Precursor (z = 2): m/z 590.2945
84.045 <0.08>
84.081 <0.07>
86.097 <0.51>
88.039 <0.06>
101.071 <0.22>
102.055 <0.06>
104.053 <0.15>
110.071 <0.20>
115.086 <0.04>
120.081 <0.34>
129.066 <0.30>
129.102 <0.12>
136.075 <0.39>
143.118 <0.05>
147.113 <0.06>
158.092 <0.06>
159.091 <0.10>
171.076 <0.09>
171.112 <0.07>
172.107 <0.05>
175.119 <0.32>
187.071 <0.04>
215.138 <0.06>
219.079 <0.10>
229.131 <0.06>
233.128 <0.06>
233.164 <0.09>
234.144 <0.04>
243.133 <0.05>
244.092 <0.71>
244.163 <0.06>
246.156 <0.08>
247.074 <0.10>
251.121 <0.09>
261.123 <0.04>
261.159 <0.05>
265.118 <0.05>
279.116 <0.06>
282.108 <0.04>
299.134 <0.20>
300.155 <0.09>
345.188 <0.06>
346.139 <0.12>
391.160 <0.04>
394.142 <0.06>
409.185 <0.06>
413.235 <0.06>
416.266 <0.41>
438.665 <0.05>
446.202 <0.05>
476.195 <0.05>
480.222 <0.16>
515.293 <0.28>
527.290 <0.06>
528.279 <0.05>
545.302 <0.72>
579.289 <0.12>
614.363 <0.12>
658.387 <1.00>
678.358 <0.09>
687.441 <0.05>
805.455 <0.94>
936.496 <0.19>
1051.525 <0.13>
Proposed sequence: GADMFIEGLAR - confident, 99%
Theoretical neutral mass: 1178.5754 Da
Share of listed intensity explained: 66%
Taxon: Mytilus edulis
Order not fixed by the main ion series: G1-A2, E7-L9
Interpreted peaks: 84.045: imm E-H2O; 86.097: imm L/I; 88.039: imm D; 101.071: a2; 102.055: imm E; 104.053: imm M; 120.081: imm F; 129.066: b2; 158.092: y1-NH3; 175.119: y1; 187.071: int AD; 215.138: int IE-CO; 219.079: int DM-CO; 229.131: y2-NH3; 233.164: int FI-CO; 243.133: int IE; 244.092: b3; 246.156: y2; 247.074: int DM; 251.121: int MF-CO; 261.159: int FI; 279.116: int MF; 300.155: int IEG; 394.142: int DMF; 527.290: y5-H2O; 528.279: y5-NH3; 545.302: y5; 658.387: y6; 805.455: y7; 936.496: y8; 1051.525: y9
Another precursor seems to contribute: IGIEITDSPYVVASM[Oxidation]R, charge 3, m/z 589.64; its peaks: 171.112: b2; 409.185: y3; 480.222: y4; 579.289: y5; 678.358: y6

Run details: Sample: Mytilus edulis. The proteins underwent trypsin digestion. Instrument used: Q Exactive.